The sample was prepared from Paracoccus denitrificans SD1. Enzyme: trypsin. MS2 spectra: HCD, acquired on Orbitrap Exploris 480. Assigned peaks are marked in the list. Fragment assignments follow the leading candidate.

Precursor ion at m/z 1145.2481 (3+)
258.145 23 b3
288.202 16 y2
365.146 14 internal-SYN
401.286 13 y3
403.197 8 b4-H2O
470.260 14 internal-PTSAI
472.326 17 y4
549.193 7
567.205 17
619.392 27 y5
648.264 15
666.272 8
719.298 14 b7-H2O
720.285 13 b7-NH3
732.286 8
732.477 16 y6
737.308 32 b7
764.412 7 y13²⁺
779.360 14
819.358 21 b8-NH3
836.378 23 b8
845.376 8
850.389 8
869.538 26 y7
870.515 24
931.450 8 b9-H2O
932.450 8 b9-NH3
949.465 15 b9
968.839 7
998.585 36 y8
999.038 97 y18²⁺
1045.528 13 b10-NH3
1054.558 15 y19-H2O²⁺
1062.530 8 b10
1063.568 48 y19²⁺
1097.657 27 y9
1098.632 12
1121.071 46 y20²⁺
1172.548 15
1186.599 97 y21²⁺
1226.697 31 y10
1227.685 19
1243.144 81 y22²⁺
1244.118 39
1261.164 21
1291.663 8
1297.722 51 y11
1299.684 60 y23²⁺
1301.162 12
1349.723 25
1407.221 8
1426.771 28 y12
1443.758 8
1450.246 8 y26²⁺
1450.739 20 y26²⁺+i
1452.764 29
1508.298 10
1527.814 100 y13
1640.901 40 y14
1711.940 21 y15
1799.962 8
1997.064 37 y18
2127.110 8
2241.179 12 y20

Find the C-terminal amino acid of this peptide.
It is arginine (R).

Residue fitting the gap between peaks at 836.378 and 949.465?
That is a gap of 113.087, so it matches leucine or isoleucine (L/I) (residue mass 113.084).

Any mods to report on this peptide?
No, none.

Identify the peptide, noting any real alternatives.
AVSYNSDVLIMDEPTSAITEAEVEHLFAIIR [0.99]

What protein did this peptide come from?
Ribose/galactose/methyl galactoside import ATP-binding protein (Pden_1683, A1B2N6), residues 164 to 194.